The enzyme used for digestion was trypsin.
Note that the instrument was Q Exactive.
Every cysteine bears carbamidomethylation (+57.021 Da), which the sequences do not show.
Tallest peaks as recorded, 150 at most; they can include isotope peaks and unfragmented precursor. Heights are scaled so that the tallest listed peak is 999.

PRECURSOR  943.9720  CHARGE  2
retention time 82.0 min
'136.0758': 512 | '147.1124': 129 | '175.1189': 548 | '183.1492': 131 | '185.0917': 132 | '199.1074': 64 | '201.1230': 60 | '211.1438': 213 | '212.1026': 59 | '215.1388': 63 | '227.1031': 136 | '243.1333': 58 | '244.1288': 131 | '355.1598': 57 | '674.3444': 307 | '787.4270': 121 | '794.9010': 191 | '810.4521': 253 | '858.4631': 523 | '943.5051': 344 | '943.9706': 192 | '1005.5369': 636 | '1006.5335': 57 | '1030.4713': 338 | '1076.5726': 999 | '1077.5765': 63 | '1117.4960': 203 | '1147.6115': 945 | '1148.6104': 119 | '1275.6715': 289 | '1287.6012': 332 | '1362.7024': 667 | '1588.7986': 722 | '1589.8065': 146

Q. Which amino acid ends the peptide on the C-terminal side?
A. Arginine, R.

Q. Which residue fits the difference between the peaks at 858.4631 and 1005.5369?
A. A residue mass of 147.0684, that of phenylalanine (F), matches the observed gap of 147.0738.

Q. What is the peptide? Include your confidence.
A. SPNPESQAAFALAEELGR
How sure: 0.99

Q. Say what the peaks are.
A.
175.1189 y(1)
185.0917 b(2)
199.1074 internal PE-CO
212.1026 internal PN
215.1388 internal EL-CO
227.1031 internal PE
243.1333 internal EL
674.3444 y(6)
787.4270 y(7)
794.9010 y(15)++
858.4631 y(8)
943.9706 parent++
1005.5369 y(9)
1006.5335 y(9) isotope
1076.5726 y(10)
1077.5765 y(10) isotope
1147.6115 y(11)
1148.6104 y(11) isotope
1275.6715 y(12)
1362.7024 y(13)
1588.7986 y(15)
1589.8065 y(15) isotope

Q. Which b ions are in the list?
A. b2.

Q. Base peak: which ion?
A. The identity of the m/z 1076.5726 peak is y(10): the last 10 residues (AFALAEELGR), charge 1+.